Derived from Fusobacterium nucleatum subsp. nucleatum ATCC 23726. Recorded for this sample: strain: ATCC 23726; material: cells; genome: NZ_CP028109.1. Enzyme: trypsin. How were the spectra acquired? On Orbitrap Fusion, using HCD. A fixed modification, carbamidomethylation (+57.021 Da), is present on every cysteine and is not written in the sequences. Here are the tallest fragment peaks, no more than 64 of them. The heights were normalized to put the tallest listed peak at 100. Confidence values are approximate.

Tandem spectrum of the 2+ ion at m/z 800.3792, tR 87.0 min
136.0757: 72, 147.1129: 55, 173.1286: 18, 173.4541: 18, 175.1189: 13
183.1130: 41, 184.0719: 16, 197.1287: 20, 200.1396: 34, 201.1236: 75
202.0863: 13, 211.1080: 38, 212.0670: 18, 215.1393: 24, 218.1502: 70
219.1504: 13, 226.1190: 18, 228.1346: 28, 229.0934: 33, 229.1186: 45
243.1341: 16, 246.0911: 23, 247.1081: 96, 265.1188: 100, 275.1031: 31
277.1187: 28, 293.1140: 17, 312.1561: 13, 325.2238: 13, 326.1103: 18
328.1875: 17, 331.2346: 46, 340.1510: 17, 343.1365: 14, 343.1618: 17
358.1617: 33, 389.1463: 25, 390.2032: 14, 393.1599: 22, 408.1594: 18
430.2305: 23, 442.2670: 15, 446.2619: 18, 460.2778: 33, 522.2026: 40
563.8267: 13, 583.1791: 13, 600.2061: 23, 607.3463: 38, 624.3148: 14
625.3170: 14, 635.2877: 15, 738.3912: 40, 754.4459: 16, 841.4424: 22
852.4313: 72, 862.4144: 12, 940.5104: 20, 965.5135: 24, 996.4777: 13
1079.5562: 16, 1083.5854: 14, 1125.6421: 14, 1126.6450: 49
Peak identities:
imm. Y 136.0757
y1+ 147.1129
y2-H2O+ 200.1396
y2-NH3+ 201.1236
int EI-CO 215.1393
y2+ 218.1502
int NI 228.1346
int NN 229.0934
int EI 243.1341
int NM 246.0911
a2+ 265.1188
b2-H2O+ 275.1031
int FE 277.1187
b2+ 293.1140
y3+ 331.2346
int NNN 343.1365
b3-H2O+ 389.1463
int FEI 390.2032
int NMF 393.1599
int MFE 408.1594
y4-H2O+ 442.2670
y4+ 460.2778
int NMFE 522.2026
y5+ 607.3463
y6+ 738.3912
y7+ 852.4313
y8+ 965.5135
y9+ 1079.5562
What it could be:
* EYNNNINMFEIAK	confident
Formula: C70H106N18O23S
Explained intensity: 56%
Bonds covered: 10 of 12
Organism: Fusobacterium nucleatum
Observed mass: 1598.744 Da